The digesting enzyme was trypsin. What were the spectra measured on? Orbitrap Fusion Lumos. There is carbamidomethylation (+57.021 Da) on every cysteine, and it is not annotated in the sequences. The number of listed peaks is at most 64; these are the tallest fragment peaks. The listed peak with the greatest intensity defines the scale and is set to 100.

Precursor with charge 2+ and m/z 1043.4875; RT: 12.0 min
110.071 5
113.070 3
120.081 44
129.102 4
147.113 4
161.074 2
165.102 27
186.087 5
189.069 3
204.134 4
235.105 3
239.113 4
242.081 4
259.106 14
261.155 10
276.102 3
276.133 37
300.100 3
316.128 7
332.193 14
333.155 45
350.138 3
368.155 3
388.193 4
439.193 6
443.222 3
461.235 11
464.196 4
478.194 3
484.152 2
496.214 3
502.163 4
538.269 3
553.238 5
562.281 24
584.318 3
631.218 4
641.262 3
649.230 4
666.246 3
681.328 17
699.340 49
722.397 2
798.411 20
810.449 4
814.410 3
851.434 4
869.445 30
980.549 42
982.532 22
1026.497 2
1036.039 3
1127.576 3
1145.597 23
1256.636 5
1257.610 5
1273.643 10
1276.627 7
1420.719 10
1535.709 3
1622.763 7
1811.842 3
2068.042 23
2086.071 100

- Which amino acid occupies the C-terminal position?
  K = lysine.

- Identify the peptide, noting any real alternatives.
  FQGMSDFQYLAVHTEAGGK (prob. 99%)

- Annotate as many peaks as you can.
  {"y1": 147.113, "y2": 204.134, "y3": 261.155, "y4": 332.193, "y5": 461.235, "y6": 562.281, "y7": 699.340, "y8": 798.411, "y9": 869.445, "y10": 982.532, "y11": 1145.597, "y12": 1273.643, "y13": 1420.719, "y15": 1622.763, "b2": 276.133, "b3": 333.155, "b4": 464.196, "y1-H2O": 129.102, "y5-H2O": 443.222, "y7-H2O": 681.328, "y9-H2O": 851.434, "y11-H2O": 1127.576, "b2-NH3": 259.106, "b3-NH3": 316.128, "b6-NH3": 649.230, "internal GM-CO": 161.074, "internal QG": 186.087, "internal GM": 189.069, "internal HT": 239.113, "internal GMS": 276.102, "internal HTE": 368.155, "internal HTEA": 439.193, "internal SDFQ": 478.194, "imm H": 110.071, "imm F": 120.081}

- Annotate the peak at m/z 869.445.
  The identity of the m/z 869.445 peak is y9: the last 9 residues (AVHTEAGGK), charge 1+.

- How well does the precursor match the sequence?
  Error -1.0 ppm vs. calculated m/z 1043.4886.

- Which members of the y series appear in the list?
  y1, y2, y3, y4, y5, y6, y7, y8, y9, y10, y11, y12, y13 and y15.

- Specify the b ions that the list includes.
  b2, b3 and b4.